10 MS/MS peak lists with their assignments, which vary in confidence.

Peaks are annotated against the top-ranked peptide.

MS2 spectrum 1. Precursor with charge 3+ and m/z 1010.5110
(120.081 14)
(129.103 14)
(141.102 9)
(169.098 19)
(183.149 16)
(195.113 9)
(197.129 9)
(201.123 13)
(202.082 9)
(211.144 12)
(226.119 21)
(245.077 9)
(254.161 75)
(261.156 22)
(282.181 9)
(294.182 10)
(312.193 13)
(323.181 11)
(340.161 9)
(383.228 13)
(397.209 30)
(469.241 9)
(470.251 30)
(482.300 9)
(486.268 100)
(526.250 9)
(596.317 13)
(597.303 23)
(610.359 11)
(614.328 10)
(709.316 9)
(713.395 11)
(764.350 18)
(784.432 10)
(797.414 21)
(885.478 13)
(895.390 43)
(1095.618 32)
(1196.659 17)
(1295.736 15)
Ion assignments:
  261.156 y2
  195.113 y3 2+
  486.268 y4
  614.328 y5
  713.395 y6
  784.432 y7
  885.478 y8
  1095.618 y10
  1196.659 y11
  1295.736 y12
  254.161 b2
  764.350 b6
  895.390 b7
  129.103 y1-H2O
  469.241 y4-NH3
  597.303 y5-NH3
  323.181 b3-H3PO4
  470.251 b4-H3PO4
  797.414 b7-H3PO4
  141.102 internal PA-CO
  169.098 internal PA
  183.149 internal PL-CO
  197.129 internal PV
  201.123 internal SI
  202.082 internal NS
  211.144 internal PL
  226.119 internal QP
  245.077 internal DE
  282.181 internal PAL
  294.182 internal TPL-H2O
  312.193 internal TPL
  340.161 internal PQN
  383.228 internal PLTA
  397.209 internal PALD
  482.300 internal PLTAV
  526.250 internal PALDE
  610.359 internal PLTAVQ
  120.081 imm F
Proposed peptide: RPS[Phospho]FPVMPALDENSIVTPLTAVQPQNK
Match probability: 99%
Molecular formula: C131H214N35O43PS
Theoretical neutral mass: 3028.5093 Da
Taxon: Neurospora crassa
Measured neutral mass: 3028.511 Da

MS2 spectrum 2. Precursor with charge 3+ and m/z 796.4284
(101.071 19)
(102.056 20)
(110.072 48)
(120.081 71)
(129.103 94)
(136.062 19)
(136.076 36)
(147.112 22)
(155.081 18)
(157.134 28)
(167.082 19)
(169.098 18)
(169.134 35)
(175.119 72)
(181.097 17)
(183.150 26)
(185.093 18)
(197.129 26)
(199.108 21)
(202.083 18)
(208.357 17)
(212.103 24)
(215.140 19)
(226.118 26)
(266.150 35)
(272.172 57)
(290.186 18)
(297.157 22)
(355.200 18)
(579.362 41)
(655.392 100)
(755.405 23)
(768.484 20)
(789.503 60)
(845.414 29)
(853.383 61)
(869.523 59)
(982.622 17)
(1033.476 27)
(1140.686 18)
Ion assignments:
  175.119 y1
  655.392 y6
  768.484 y7
  869.523 y8
  982.622 y9
  1140.686 y11
  853.383 b7
  755.405 b7-H3PO4
  1033.476 b9-H2O
  297.157 internal PAQ
  355.200 internal PVSA
  101.071 imm Q
  102.056 imm E
Proposed peptide: RSSES[Phospho]IIPTPVSAITIPAQIAR
Match probability: 50%
Lower-ranked matches: RSS[Phospho]ESIIPTPVSAITIPAQIAR (20%); RS[Phospho]SESIIPTPVSAITIPAQIAR (20%)
Taxon: Neurospora crassa
Measured neutral mass: 2386.263 Da

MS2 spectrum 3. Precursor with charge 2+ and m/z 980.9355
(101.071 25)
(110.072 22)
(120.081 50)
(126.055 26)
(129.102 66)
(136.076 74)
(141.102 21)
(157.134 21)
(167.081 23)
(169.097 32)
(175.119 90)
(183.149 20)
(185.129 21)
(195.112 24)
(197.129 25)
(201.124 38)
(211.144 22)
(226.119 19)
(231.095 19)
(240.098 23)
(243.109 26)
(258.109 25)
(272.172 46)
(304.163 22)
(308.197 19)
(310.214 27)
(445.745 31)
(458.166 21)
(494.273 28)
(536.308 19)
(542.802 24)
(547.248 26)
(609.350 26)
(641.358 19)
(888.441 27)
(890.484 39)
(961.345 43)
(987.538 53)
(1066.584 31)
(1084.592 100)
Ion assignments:
  175.119 y1
  609.350 y5
  890.484 y8
  987.538 y9
  494.273 y9 2+
  1084.592 y10
  542.802 y10 2+
  1066.584 y10-H2O
  888.441 y17-H3PO4 2+
  258.109 b3-H3PO4
  110.072 imm H
  120.081 imm F
Proposed peptide: SST[Phospho]MGADFPPPPSPHSLR
Match probability: 40%
Lower-ranked matches: S[Phospho]STMGADFPPPPSPHSLR (30%); SS[Phospho]TMGADFPPPPSPHSLR (15%)
Taxon: Neurospora crassa
Measured neutral mass: 1959.856 Da

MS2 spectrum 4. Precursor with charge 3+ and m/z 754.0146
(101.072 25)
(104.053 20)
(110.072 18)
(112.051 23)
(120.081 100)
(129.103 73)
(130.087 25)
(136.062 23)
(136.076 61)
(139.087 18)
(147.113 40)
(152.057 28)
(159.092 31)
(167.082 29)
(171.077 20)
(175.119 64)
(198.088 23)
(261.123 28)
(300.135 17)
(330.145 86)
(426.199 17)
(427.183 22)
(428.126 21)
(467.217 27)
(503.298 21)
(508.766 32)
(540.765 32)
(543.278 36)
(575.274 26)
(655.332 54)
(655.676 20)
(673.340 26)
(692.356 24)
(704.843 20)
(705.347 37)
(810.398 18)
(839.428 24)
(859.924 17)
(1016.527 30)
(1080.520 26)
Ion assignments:
  175.119 y1
  692.356 y6
  839.428 y7
  543.278 b5
  810.398 y15-H3PO4 2+
  859.924 y16-H3PO4 2+
  198.088 b2-H2O
  426.199 b4-H2O
  427.183 b4-NH3
  101.072 a1
  120.081 imm F
Proposed peptide: QSLDVPRSS[Phospho]DAGQFSSTLER
Match probability: 50%
Lower-ranked matches: QSLDVPRS[Phospho]SDAGQFSSTLER (35%)
Taxon: Neurospora crassa
Measured neutral mass: 2259.022 Da

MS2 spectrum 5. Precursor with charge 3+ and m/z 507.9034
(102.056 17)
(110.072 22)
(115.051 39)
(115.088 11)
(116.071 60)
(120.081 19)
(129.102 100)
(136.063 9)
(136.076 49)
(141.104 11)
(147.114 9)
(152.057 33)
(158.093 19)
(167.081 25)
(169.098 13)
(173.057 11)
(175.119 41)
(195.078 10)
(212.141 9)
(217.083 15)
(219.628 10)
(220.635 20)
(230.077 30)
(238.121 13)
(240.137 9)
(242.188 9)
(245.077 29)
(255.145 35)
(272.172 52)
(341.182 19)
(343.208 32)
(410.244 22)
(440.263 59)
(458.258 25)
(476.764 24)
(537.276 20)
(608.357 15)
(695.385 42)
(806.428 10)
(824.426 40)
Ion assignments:
  175.119 y1
  272.172 y2
  343.208 y3
  440.263 y4
  220.635 y4 2+
  115.051 b2
  230.077 b3
  158.093 y1-NH3
  255.145 y2-NH3
  608.357 y6-H3PO4
  695.385 y7-H3PO4
  824.426 y8-H3PO4
  476.764 y9-H3PO4 2+
  141.104 internal PA-CO
  169.098 internal PA
  173.057 internal GD
  217.083 internal ES
  242.188 internal LK
  245.077 internal DE
  458.258 internal LKES
  102.056 imm E
Proposed peptide: GGDELKESVS[Phospho]PAPR
Match probability: 90%
Lower-ranked matches: GGDELKES[Phospho]VSPAPR (5%)
Molecular formula: C60H101N18O26P
Theoretical neutral mass: 1520.6872 Da
Taxon: Neurospora crassa
Measured neutral mass: 1520.688 Da

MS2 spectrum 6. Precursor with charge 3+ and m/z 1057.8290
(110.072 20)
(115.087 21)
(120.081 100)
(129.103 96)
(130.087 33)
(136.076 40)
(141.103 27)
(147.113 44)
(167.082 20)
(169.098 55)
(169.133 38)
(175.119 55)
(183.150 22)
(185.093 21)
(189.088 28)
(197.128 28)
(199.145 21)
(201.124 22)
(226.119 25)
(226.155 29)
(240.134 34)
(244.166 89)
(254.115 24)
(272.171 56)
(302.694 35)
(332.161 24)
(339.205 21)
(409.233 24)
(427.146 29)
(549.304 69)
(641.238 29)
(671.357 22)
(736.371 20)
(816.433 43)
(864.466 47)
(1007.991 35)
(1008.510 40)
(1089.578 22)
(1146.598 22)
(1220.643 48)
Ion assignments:
  147.113 y1
  549.304 y5
  864.466 y8
  1089.578 y11
  1146.598 y12
  129.103 y1-H2O
  130.087 y1-NH3
  201.124 y2-NH3
  189.088 a2
  226.119 internal AGP
  240.134 internal PAA
  332.161 internal APY
  120.081 imm F
  136.076 imm Y
Proposed peptide: DTPAAGFS[Phospho]PRPQGLKS[Phospho]PSAGPGAPFAPYAAK
Match probability: 15%
Lower-ranked matches: DT[Phospho]PAAGFS[Phospho]PRPQGLKSPSAGPGAPFAPYAAK (15%); DT[Phospho]PAAGFSPRPQGLKS[Phospho]PSAGPGAPFAPYAAK (10%); DTPAAGFS[Phospho]PRPQGLKSPS[Phospho]AGPGAPFAPYAAK (5%)
Measured neutral mass: 3170.465 Da

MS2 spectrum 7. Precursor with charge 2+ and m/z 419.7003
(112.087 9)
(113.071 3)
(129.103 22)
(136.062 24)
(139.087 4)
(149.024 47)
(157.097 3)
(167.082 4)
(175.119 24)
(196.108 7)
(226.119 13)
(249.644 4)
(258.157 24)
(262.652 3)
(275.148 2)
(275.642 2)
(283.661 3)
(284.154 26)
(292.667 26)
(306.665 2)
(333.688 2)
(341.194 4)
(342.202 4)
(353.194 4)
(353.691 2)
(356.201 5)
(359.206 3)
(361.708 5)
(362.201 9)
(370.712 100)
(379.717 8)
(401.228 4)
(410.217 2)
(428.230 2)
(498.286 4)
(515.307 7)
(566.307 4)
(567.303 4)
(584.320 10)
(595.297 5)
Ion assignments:
  175.119 y1
  258.157 b2
  566.307 b6-H3PO4
  283.661 b6-H3PO4 2+
  370.712 prec-H3PO4 2+
  112.087 imm R-NH3
Proposed peptide: TRS[Phospho]AAPR
Match probability: 65%
Lower-ranked matches: T[Phospho]RSAAPR (15%)
Measured neutral mass: 837.386 Da

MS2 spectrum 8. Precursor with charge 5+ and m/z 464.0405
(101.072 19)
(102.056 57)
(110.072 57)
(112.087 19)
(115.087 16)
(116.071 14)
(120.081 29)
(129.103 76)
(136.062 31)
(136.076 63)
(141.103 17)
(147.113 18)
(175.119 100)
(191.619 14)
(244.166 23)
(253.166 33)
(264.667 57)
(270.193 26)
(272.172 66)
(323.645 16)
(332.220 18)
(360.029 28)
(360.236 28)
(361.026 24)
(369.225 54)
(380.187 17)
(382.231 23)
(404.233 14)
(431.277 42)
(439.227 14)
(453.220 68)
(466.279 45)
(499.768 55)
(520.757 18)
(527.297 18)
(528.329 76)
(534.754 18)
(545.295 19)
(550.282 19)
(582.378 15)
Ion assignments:
  175.119 y1
  272.172 y2
  369.225 y3
  466.279 y4
  270.193 b2
  582.378 b5
  499.768 b9 2+
  253.166 b2-NH3
  332.220 b6-H2O 2+
  112.087 imm R-NH3
Proposed peptide: IRPSKVDSDLDSIRST[Phospho]PPPR
Match probability: 30%
Lower-ranked matches: IRPSKVDSDLDS[Phospho]IRSTPPPR (30%); IRPSKVDSDLDSIRS[Phospho]TPPPR (15%); IRPSKVDS[Phospho]DLDSIRSTPPPR (10%)
Taxon: Neurospora crassa
Measured neutral mass: 2315.166 Da

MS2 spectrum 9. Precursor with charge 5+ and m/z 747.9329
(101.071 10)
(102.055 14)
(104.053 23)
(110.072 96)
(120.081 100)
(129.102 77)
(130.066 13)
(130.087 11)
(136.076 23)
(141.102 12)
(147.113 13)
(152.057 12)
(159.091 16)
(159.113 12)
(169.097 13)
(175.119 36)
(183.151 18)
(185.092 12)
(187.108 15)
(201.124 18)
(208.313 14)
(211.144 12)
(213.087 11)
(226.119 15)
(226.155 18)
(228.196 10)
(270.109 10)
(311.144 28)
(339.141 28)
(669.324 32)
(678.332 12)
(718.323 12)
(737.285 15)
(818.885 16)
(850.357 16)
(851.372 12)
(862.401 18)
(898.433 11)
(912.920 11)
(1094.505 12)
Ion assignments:
  175.119 y1
  898.433 y7
  718.323 y11 2+
  339.141 b4
  737.285 b8
  850.357 b9
  669.324 y11-H3PO4 2+
  818.885 y14-H3PO4 2+
  862.401 y15-H3PO4 2+
  912.920 y16-H3PO4 2+
  1094.505 y19-H3PO4 2+
  311.144 a4
  183.151 internal LP-CO
  185.092 internal SP
  211.144 internal LP
  213.087 internal PD
  101.071 imm Q
  102.055 imm E
  104.053 imm M
  110.072 imm H
  136.076 imm Y
Proposed peptide: GSGHPDADLMNNKLPEHTSPSDVRDS[Phospho]YTTEQTR
Match probability: 50%
Lower-ranked matches: GSGHPDADLMNNKLPEHTSPS[Phospho]DVRDSYTTEQTR (10%); GSGHPDADLMNNKLPEHTSPSDVRDSYTT[Phospho]EQTR (10%); GSGHPDADLMNNKLPEHTSPSDVRDSYT[Phospho]TEQTR (5%)
Measured neutral mass: 3734.628 Da

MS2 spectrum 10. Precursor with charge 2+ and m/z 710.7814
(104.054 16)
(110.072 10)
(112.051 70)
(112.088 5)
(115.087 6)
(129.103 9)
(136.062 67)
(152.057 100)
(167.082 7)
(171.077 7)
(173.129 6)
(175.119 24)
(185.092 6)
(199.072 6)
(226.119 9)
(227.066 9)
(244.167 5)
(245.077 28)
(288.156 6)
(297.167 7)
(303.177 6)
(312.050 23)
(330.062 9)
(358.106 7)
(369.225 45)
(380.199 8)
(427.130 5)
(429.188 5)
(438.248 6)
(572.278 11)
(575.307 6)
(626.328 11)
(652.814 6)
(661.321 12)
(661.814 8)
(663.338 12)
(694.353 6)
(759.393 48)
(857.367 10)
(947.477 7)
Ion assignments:
  175.119 y1
  369.225 y3
  857.367 y7
  429.188 y7 2+
  245.077 b2
  438.248 y4-H3PO4
  575.307 y5-H3PO4
  759.393 y7-H3PO4
  380.199 y7-H3PO4 2+
  947.477 y9-H3PO4
  227.066 b2-H2O
  358.106 b3-H2O
  104.054 imm M
  110.072 imm H
  112.088 imm R-NH3
Proposed peptide: EDMSTPSHS[Phospho]PPR
Match probability: 98%
Molecular formula: C54H86N17O24PS
Theoretical neutral mass: 1419.5490 Da
Taxon: Neurospora crassa
Measured neutral mass: 1419.548 Da

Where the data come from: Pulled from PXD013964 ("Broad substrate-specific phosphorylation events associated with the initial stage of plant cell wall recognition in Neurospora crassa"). The sample analysed here came from Neurospora crassa. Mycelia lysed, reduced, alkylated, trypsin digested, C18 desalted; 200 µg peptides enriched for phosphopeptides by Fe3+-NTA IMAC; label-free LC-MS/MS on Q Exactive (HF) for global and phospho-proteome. Digested with trypsin.